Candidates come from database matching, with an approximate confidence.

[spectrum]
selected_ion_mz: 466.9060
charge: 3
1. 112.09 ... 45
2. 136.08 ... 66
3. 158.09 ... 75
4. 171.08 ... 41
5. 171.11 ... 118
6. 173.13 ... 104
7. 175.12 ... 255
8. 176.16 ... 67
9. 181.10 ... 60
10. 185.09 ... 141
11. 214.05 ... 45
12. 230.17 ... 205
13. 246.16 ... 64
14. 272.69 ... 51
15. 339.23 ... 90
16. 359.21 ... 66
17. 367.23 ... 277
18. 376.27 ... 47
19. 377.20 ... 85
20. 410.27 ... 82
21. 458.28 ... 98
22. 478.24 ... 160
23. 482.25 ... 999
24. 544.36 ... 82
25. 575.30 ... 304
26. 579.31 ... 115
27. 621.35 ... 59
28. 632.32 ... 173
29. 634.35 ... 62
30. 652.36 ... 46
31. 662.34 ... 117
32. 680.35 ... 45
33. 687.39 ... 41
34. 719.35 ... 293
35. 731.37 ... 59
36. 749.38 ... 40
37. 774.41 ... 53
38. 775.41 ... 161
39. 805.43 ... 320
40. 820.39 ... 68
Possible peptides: {"[TMT6plex]-HDPTSGPTAMR": "99%"}
Molecular formula: C55[13C]4H96N17[15N]O19S
Monoisotopic mass: 1397.6924 Da
Error: +2.7 ppm
Bond coverage: 9 of 10
Protein match: UBC core domain-containing protein (NEMVEDRAFT_v1g198482, A7RKM3)
Order taken from the database: A9-M10
Peak assignments: y1 = 175.12 | y3 = 377.20 | y4 = 478.24 | y5 = 575.30 | y6 = 632.32 | y7 = 719.35 | y8 = 820.39 | b1 = 367.23 | b2 = 482.25 | b3 = 579.31 | b4 = 680.35 | y1-NH3 = 158.09 | b4-H2O = 662.34 | b5-H2O = 749.38 | a1 = 339.23 | a4 = 652.36 | imm. R-NH3 = 112.09 | tag ion = 230.17

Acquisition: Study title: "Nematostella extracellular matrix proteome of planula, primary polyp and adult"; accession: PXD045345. The biological source of the sample is Nematostella vectensis. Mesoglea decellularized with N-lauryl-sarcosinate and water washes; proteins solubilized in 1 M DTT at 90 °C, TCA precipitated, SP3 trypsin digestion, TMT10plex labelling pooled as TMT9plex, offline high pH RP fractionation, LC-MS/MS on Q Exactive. Experimental condition: material: decellularized mesoglea (extracellular matrix). The digest was prepared with trypsin. Acquisition was done on Q Exactive.